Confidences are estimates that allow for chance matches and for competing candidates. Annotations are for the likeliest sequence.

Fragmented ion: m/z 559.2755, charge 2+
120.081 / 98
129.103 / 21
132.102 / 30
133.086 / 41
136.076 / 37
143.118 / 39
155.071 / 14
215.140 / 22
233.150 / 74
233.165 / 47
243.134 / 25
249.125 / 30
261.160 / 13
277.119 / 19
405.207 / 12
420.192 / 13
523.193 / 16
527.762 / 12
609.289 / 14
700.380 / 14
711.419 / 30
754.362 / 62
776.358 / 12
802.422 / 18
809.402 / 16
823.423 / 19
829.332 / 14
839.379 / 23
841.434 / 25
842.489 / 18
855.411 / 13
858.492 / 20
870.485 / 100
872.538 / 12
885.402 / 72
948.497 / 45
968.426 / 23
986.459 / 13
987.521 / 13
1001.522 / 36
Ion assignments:
132.102	y1 +L
233.150	y2 +T
841.434	y7
277.119	b2 +FE
754.362	b6
885.402	b7 +M
986.459	b8 +T
215.140	y2-H2O
823.423	y7-H2O
249.125	a2
120.081	F immonium
Candidate: FEKMFAMTL
Match confidence: very strong
Modifications: none
Chemical formula: C52H80N10O13S2
Precursor error: +1.5 ppm
Cleavages seen: 4 of 8
Species: Homo sapiens
Measured neutral mass: 1116.536 Da

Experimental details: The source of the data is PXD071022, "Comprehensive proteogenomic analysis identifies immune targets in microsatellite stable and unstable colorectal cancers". The sample was sourced from Homo sapiens. Recorded for this sample: material: primary tumor tissue (large intestine); clinical group: mucinous adenocarcinoma; extract: HLA class I peptides (W6/32 immunoprecipitation). No digest: the peptides were measured without adding a protease. The mass spectrometer was Orbitrap Ascend.